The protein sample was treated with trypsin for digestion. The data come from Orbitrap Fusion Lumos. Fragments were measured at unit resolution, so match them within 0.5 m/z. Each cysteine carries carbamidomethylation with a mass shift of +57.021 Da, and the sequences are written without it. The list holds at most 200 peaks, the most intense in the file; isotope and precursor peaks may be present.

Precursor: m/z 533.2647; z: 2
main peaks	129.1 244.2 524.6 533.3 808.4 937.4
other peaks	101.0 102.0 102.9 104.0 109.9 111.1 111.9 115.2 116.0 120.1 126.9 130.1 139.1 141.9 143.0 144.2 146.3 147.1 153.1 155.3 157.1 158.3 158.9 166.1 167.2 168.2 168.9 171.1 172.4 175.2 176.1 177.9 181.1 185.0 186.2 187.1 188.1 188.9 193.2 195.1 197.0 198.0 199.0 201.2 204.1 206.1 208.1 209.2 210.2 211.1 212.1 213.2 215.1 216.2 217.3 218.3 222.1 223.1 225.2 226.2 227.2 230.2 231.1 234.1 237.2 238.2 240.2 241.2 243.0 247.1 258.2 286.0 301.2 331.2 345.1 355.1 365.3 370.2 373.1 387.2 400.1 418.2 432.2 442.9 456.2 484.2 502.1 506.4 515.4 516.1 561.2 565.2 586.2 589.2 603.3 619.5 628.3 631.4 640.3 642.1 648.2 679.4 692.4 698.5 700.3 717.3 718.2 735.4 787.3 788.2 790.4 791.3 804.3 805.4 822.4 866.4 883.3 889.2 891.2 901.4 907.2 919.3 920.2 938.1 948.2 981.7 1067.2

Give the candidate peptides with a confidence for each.
KEENFSSPK
P(correct): 99%
Other contenders: none

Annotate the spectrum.
101.0 -> a1; 120.1 -> imm(F); 129.1 -> y1-H2O; 147.1 -> y1; 230.2 -> a2; 240.2 -> b2-H2O; 244.2 -> y2; 258.2 -> b2; 331.2 -> y3; 370.2 -> b3-NH3; 387.2 -> b3; 418.2 -> y4; 484.2 -> b4-NH3; 524.6 -> prec-H2O 2+; 565.2 -> y5; 648.2 -> b5; 679.4 -> y6; 717.3 -> b6-H2O; 735.4 -> b6; 790.4 -> y7-H2O; 804.3 -> b7-H2O; 808.4 -> y7; 822.4 -> b7; 901.4 -> b8-H2O; 919.3 -> b8; 920.2 -> b8 iso1; 937.4 -> y8

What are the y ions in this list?
y1, y2, y3, y4, y5, y6, y7 and y8.

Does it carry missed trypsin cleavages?
Cleavage did not occur after K1; the total is 1.

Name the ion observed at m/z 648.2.
m/z 648.2 is assigned as b5, that is, the first 5 residues (KEENF), charge 1+.